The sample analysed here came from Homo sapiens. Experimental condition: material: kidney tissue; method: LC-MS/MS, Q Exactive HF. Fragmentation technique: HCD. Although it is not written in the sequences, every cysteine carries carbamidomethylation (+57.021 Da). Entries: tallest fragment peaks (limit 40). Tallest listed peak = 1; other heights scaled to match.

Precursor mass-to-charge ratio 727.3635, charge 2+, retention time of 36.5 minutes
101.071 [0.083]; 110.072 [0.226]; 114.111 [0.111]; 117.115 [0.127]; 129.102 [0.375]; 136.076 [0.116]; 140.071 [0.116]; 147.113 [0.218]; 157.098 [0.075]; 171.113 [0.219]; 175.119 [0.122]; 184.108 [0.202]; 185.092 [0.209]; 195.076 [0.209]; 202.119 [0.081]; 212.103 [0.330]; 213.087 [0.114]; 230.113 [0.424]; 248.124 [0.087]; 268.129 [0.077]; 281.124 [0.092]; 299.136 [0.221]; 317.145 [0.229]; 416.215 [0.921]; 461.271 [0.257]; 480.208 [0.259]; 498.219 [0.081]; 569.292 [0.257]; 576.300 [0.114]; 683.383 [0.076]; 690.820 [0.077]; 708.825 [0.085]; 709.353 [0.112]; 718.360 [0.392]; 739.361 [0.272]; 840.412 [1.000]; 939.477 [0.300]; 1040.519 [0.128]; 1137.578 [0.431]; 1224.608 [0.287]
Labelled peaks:
ion	m/z
y1	147.113
y4	461.271
y5	576.300
y6	739.361
y7	840.412
y8	939.477
y9	1040.519
y10	1137.578
y10++	569.292
y11	1224.608
b2	230.113
b3	317.145
y1-H2O	129.102
b2-H2O	212.103
b2-NH3	213.087
b3-H2O	299.136
b5-NH3	498.219
a1	101.071
a2	202.119
p-H2O++	718.360
SP-CO internal	157.098
SP internal	185.092
immonium Y	136.076
First choice: QTSPTVTYDSNLK, probability 0.99
Mods: none | Chemical formula: C62H100N16O24 | Monoisotopic mass: 1452.7096 Da | Precursor error: +1.9 ppm | Explained intensity: 66% | Backbone bonds with an ion: 9 of 12 | Protein: Maltase-glucoamylase (MGAM, O43451) | Taxon: Homo sapiens | Residues whose order the peaks leave open: Q1-T2, S10-L12